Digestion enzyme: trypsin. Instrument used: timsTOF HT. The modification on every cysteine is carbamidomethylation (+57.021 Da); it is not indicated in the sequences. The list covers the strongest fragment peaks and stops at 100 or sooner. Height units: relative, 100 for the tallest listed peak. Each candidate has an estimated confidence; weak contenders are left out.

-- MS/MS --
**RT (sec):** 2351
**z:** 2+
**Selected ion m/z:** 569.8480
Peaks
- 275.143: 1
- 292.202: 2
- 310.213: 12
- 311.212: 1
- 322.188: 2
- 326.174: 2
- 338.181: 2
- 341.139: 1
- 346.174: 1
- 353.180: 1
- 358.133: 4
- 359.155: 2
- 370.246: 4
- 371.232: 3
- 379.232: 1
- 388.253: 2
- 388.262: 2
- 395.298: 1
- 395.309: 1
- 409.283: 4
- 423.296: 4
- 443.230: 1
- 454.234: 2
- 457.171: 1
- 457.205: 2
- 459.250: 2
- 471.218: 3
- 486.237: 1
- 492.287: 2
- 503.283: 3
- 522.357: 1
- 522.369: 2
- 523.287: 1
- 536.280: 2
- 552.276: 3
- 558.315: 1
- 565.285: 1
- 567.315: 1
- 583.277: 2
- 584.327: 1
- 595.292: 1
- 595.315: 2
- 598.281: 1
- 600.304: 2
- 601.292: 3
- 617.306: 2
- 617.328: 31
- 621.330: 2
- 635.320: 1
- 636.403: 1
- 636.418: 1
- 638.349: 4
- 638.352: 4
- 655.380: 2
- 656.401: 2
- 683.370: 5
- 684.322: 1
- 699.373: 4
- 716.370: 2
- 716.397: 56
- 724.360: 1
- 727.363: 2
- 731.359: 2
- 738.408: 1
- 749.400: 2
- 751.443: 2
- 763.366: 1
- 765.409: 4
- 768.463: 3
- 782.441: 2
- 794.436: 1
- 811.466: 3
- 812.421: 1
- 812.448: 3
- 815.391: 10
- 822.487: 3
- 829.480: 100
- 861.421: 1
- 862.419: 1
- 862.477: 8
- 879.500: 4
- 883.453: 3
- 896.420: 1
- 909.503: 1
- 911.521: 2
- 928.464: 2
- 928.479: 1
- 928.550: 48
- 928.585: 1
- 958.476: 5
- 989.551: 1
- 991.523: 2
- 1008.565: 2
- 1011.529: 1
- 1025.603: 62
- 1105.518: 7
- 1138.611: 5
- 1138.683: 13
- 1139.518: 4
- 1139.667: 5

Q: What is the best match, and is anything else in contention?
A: LPVLVNDQLK
Match confidence: 99%

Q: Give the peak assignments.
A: 388.253 (y3 +QLK), 503.283 (y4 +D), 617.328 (y5 +N), 716.397 (y6 +V), 829.480 (y7 +L), 928.550 (y8 +V), 1025.603 (y9 +P), 310.213 (b3 +LPV), 423.296 (b4 +L), 522.369 (b5 +V), 636.403 (b6 +N), 751.443 (b7 +D), 879.500 (b8 +Q), 370.246 (y3-H2O), 371.232 (y3-NH3), 600.304 (y5-NH3), 699.373 (y6-NH3), 811.466 (y7-H2O), 812.448 (y7-NH3), 911.521 (y8-NH3), 1008.565 (y9-NH3), 292.202 (b3-H2O), 862.477 (b8-NH3), 1138.683 (p), 409.283 (int PVLV), 457.205 (int VNDQ), 471.218 (int NDQL), 638.352 (int PVLVND)

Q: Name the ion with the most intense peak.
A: The ion y7 accounts for m/z 829.480: the last 7 residues (LVNDQLK), charge 1+.